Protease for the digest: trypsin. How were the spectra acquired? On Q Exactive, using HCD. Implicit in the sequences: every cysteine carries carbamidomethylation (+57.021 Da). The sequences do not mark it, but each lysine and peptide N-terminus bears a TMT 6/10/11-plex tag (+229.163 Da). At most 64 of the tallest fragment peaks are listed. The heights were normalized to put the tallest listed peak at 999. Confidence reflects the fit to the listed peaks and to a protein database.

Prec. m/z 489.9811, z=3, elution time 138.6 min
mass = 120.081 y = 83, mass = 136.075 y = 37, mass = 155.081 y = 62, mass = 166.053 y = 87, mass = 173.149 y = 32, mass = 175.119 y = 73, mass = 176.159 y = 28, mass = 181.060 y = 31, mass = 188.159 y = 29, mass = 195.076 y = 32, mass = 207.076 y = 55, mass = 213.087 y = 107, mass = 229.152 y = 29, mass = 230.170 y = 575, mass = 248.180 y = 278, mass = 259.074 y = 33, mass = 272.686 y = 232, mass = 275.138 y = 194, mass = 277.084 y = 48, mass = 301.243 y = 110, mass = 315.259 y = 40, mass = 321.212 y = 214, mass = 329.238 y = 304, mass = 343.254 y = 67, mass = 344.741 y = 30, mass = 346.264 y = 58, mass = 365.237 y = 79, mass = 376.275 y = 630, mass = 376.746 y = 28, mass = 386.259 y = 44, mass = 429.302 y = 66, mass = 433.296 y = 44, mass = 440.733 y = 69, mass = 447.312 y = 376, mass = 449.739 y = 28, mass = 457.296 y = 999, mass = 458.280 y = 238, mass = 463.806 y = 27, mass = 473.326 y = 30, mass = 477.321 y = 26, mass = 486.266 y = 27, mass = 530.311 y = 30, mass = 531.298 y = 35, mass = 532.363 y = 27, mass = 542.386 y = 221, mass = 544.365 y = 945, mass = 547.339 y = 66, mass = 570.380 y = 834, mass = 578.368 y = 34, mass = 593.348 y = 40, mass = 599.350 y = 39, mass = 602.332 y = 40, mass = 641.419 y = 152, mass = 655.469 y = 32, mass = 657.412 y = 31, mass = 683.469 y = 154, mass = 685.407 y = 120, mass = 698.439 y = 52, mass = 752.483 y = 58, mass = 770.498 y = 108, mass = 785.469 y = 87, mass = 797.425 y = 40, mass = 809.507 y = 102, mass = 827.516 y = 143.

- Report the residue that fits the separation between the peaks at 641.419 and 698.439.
  Gap of 57.020 observed, consistent with residue mass 57.021 for glycine (G).

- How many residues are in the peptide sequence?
  10 residues.

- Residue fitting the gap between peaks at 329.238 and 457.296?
  The residue mass of glutamine (Q) is 128.059, which matches the gap of 128.058.

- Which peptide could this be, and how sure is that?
  VQLISGPPAK (99%)

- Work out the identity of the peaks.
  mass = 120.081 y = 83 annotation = unknown, mass = 136.075 y = 37 annotation = unknown, mass = 155.081 y = 62 annotation = int GP, mass = 166.053 y = 87 annotation = unknown, mass = 173.149 y = 32 annotation = unknown, mass = 175.119 y = 73 annotation = unknown, mass = 176.159 y = 28 annotation = unknown, mass = 181.060 y = 31 annotation = unknown, mass = 188.159 y = 29 annotation = unknown, mass = 195.076 y = 32 annotation = unknown, mass = 207.076 y = 55 annotation = unknown, mass = 213.087 y = 107 annotation = unknown, mass = 229.152 y = 29 annotation = unknown, mass = 230.170 y = 575 annotation = whole tag, mass = 248.180 y = 278 annotation = unknown, mass = 259.074 y = 33 annotation = unknown, mass = 272.686 y = 232 annotation = y3^2+, mass = 275.138 y = 194 annotation = unknown, mass = 277.084 y = 48 annotation = unknown, mass = 301.243 y = 110 annotation = a1, mass = 315.259 y = 40 annotation = unknown, mass = 321.212 y = 214 annotation = y4^2+, mass = 329.238 y = 304 annotation = b1, mass = 343.254 y = 67 annotation = unknown, mass = 344.741 y = 30 annotation = unknown, mass = 346.264 y = 58 annotation = unknown, mass = 365.237 y = 79 annotation = unknown, mass = 376.275 y = 630 annotation = y1, mass = 376.746 y = 28 annotation = unknown, mass = 386.259 y = 44 annotation = unknown, mass = 429.302 y = 66 annotation = a2, mass = 433.296 y = 44 annotation = unknown, mass = 440.733 y = 69 annotation = unknown, mass = 447.312 y = 376 annotation = y2, mass = 449.739 y = 28 annotation = unknown, mass = 457.296 y = 999 annotation = b2, mass = 458.280 y = 238 annotation = unknown, mass = 463.806 y = 27 annotation = unknown, mass = 473.326 y = 30 annotation = unknown, mass = 477.321 y = 26 annotation = unknown, mass = 486.266 y = 27 annotation = unknown, mass = 530.311 y = 30 annotation = unknown, mass = 531.298 y = 35 annotation = unknown, mass = 532.363 y = 27 annotation = unknown, mass = 542.386 y = 221 annotation = a3, mass = 544.365 y = 945 annotation = y3, mass = 547.339 y = 66 annotation = unknown, mass = 570.380 y = 834 annotation = b3, mass = 578.368 y = 34 annotation = unknown, mass = 593.348 y = 40 annotation = unknown, mass = 599.350 y = 39 annotation = unknown, mass = 602.332 y = 40 annotation = unknown, mass = 641.419 y = 152 annotation = y4, mass = 655.469 y = 32 annotation = a4, mass = 657.412 y = 31 annotation = unknown, mass = 683.469 y = 154 annotation = b4, mass = 685.407 y = 120 annotation = unknown, mass = 698.439 y = 52 annotation = y5, mass = 752.483 y = 58 annotation = b5-H2O, mass = 770.498 y = 108 annotation = b5, mass = 785.469 y = 87 annotation = y6, mass = 797.425 y = 40 annotation = unknown, mass = 809.507 y = 102 annotation = b6-H2O, mass = 827.516 y = 143 annotation = b6.

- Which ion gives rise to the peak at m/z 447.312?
  Peak m/z 447.312 -> y2: the last 2 residues (AK), charge 1+.

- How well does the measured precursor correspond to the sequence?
  Using the theoretical m/z of 489.9815, one obtains an error of -0.8 ppm.